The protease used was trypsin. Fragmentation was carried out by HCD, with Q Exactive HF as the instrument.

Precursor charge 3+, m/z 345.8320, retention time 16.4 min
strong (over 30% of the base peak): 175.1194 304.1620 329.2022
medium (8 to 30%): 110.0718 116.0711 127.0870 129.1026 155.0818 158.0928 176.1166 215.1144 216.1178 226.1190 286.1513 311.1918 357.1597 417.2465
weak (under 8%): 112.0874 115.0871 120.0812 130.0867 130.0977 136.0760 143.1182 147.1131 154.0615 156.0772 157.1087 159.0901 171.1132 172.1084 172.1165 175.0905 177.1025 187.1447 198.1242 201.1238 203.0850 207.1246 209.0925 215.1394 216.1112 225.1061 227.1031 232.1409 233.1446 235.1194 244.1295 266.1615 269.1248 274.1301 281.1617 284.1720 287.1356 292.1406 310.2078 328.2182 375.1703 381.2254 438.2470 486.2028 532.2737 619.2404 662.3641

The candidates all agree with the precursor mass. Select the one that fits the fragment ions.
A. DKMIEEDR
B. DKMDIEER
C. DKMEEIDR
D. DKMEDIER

Option D. Counting the matched b and y ions gives 3 for A, 4 for B, 4 for C and 7 for D.

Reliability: 99%
Peaks accounted for: 175.1194 y1, 304.1620 y2, 417.2465 y3, 532.2737 y4, 244.1295 b2, 375.1703 b3, 619.2404 b5, 157.1087 y1-18, 158.0928 y1-17, 286.1513 y2-18, 287.1356 y2-17, 226.1190 b2-18, 227.1031 b2-17, 357.1597 b3-18, 486.2028 b4-18, 112.0874 imm(R-17)